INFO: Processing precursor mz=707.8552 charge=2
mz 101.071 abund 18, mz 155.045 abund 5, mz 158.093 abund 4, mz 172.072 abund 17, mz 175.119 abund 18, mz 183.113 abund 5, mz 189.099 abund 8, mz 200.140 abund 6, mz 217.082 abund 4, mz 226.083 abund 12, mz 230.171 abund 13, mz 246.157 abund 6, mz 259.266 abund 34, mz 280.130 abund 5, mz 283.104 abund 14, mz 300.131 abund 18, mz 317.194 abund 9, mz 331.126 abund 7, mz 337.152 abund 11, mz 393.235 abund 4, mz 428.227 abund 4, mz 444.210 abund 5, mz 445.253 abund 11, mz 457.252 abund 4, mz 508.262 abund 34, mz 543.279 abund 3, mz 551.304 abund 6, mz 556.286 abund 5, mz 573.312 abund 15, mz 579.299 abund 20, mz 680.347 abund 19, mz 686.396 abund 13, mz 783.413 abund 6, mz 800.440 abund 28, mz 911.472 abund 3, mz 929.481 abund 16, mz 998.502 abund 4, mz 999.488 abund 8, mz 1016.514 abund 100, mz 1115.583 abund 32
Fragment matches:
immonium Q	101.07
b2-NH3	155.05
y1-NH3	158.09
b2	172.07
y1	175.12
SE internal	217.08
y2	246.16
b3-NH3	283.10
b3	300.13
y3	317.19
SEN internal	331.13
y4-NH3	428.23
QVSE internal	444.21
y4	445.25
y5-NH3	556.29
y5	573.31
y6	686.40
y7-NH3	783.41
y7	800.44
y8-H2O	911.47
y8	929.48
y9-H2O	998.50
y9-NH3	999.49
y9	1016.51
y10	1115.58
Top hit: GNQVSENLQQAAR
Conf.: secure, 99%
Mods: none; Formula: C56H95N21O22; Calculated mass: 1413.6961 Da; Error: -0.1 ppm; Explained intensity: 67%; Backbone bonds with an ion: 11 of 12; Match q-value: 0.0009

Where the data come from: The sample is from Bacillus subtilis PY79. Conditions of this sample: strain: PY79; material: mature spores; extract: high pH reversed-phase peptide fraction; fraction: 1. Enzymatic digestion was performed using trypsin. Run on Orbitrap Fusion.